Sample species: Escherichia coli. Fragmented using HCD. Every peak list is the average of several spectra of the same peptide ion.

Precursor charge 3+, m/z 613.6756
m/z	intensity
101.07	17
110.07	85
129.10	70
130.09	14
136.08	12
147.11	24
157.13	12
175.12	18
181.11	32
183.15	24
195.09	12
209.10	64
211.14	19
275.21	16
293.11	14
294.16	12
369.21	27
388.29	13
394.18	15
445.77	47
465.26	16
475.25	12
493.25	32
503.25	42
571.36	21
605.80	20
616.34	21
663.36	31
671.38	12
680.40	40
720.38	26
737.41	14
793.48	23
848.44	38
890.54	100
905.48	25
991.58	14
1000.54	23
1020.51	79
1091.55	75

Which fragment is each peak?
y1 at 147.11; y2 at 275.21; y3 at 388.29; y5 at 680.40; y6 at 793.48; y7 at 890.54; y7^2+ at 445.77; y8 at 991.58; b4 at 394.18; b5 at 493.25; b7 at 663.36; b8 at 720.38; b9 at 848.44; y1-H2O at 129.10; y1-NH3 at 130.09; a5 at 465.26; internal-PL-CO at 183.15; internal-GH at 195.09; internal-PL at 211.14; internal-YE at 293.11; internal-GHV at 294.16; internal-TPLY at 475.25; internal-PLYE at 503.25; internal-PLYEI at 616.34; immonium Q at 101.07; immonium H at 110.07; immonium Y at 136.08

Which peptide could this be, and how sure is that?
AQGHVVAGQTPLYEIKK (99%)

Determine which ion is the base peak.
That's y7 at m/z 890.54, in other words the last 7 residues (PLYEIKK), charge 1+.

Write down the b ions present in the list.
b4, b5, b7, b8 and b9.